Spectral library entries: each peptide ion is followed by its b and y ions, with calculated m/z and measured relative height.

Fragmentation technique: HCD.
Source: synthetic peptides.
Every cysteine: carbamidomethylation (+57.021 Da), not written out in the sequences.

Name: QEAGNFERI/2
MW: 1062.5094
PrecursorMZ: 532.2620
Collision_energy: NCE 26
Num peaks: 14
132.1019 6 y1
258.1085 28 b2
288.2030 22 y2
329.1456 8 b3
339.6821 4 y5++
403.7114 16 y7++
417.2456 34 y3
466.7147 25 b8++
468.2327 2 y8++
564.3140 61 y4
678.3569 26 y5
735.3784 60 y6
806.4155 100 y7
935.4581 13 y8

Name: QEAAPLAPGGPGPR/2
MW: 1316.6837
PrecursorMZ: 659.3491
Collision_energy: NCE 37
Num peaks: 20
175.1190 1 y1
258.1085 14 b2
272.1717 1 y2
319.1745 2 y7++
329.1456 17 b3
354.6930 1 y8++
400.1827 3 b4
426.2459 3 y4
459.7614 1 y10++
483.2674 2 y5
540.2889 3 y6
595.3198 1 y13++
610.3195 1 b6
637.3416 44 y7
708.3787 19 y8
821.4628 9 y9
918.5156 100 y10
989.5527 16 y11
1060.5898 22 y12
1189.6324 2 y13

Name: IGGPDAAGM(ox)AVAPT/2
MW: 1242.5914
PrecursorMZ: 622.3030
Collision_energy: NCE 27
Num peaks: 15
120.0655 9 y1
171.1128 1 b2
217.1183 100 y2
228.1343 1 b3
288.1554 20 y3
387.2238 1 y4
440.2140 1 b5
511.2511 2 b6
582.2882 4 b7
639.3097 1 b8
662.3178 1 y7
786.3451 4 b9
857.3822 10 b10
956.4506 11 b11
1027.4877 19 b12

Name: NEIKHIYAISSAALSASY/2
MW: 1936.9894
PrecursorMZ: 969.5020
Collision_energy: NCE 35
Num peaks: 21
182.0812 69 y1
244.0928 99 b2
269.1132 96 y2
340.1503 16 y3
357.1768 49 b3
427.1823 7 y4
541.8033 43 b9++
585.3193 30 b10++
622.3307 21 b5
628.8353 29 b11++
664.3539 39 b12++
699.8724 42 b13++
735.4148 50 b6
878.9650 8 b17++
898.4781 32 b7
969.5153 100 b8
1082.5994 56 b9
1169.6313 15 b10
1327.7004 13 b12
1398.7375 31 b13
1511.8217 9 b14

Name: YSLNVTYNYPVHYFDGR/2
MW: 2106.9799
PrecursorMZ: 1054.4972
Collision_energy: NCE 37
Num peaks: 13
175.1190 14 y1
232.1404 100 y2
251.1026 28 b2
478.2296 15 b4
494.2358 18 y4
577.2980 11 b5
657.2991 25 y5
794.3580 34 y6
990.4792 82 y8
1153.5425 21 y9
1267.5854 16 y10
1430.6488 41 y11
1531.6964 33 y12

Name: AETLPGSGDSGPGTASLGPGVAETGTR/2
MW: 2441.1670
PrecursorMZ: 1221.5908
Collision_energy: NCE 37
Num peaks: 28
175.1190 16 y1
201.0870 67 b2
276.1666 5 y2
302.1347 72 b3
333.1881 16 y3
415.2187 2 b4
434.2358 39 y4
563.2784 14 y5
634.3155 38 y6
733.3839 7 y7
735.8810 4 y16++
790.4053 9 y8
887.4581 53 y9
944.4796 100 y10
972.4269 2 b11
1014.4850 15 y23++
1057.5636 28 y11
1144.5957 49 y12
1215.6328 33 y13
1316.6804 10 y14
1373.7019 7 y15
1470.7546 30 y16
1527.7761 20 y17
1614.8082 26 y18
1729.8351 4 y19
1786.8566 6 y20
1873.8887 3 y21
1930.9100 3 y22

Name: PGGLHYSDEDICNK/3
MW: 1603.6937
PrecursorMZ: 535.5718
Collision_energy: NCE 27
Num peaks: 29
147.1128 4 y1
155.0815 4 b2
212.1030 1 b3
231.6266 14 b5++
261.1557 12 y2
313.1583 15 b6++
325.1870 2 b4
356.6743 13 b7++
414.1878 13 b8++
421.1864 10 y3
462.2459 25 b5
478.7090 7 b9++
534.2704 11 y4
536.2225 100 b10++
572.2348 7 y9++
592.7646 3 b11++
625.3093 2 b6
640.7642 4 y10++
649.2974 6 y5
672.7799 2 b12++
725.8170 5 y12++
754.3278 36 y13++
778.3400 6 y6
827.3682 2 b8
893.3669 10 y7
980.3989 18 y8
1071.4377 5 b10
1143.4623 5 y9
1184.5219 2 b11

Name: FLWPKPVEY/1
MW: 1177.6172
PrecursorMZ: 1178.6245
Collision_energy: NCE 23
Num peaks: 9
447.2391 3 b3
507.2449 10 y4
544.2918 4 b4
635.3399 2 y5
672.3868 17 b5
732.3926 100 y6
868.5080 13 b7
918.4720 26 y7
997.5505 21 b8

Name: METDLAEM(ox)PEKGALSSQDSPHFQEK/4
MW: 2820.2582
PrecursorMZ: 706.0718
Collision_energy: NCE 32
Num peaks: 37
147.1128 24 y1
261.0904 100 b2
276.1554 6 y2
344.6743 8 y5++
362.1380 12 b3
393.2007 13 y6++
404.2140 13 y3
436.7167 14 y7++
477.1650 15 b4
494.2302 8 y8++
551.2824 27 y4
601.7755 15 y10++
628.9744 9 y17+++
645.2914 17 y11++
677.9862 5 y18+++
688.3413 27 y5
701.8335 15 y12++
721.0004 17 y19+++
744.6794 22 y20+++
765.8628 7 y14++
782.3741 21 y21+++
785.3940 43 y6
820.7164 9 y22+++
829.9103 15 y15++
854.3990 23 y23+++
872.4261 29 y7
894.4316 9 y16++
897.4132 7 y24+++
942.9579 66 y17++
987.4531 38 y8
1016.4756 13 y18++
1080.9969 11 y19++
1115.5116 16 y9
1116.5155 22 y20++
1202.5437 22 y10
1289.5757 24 y11
1291.5544 9 b11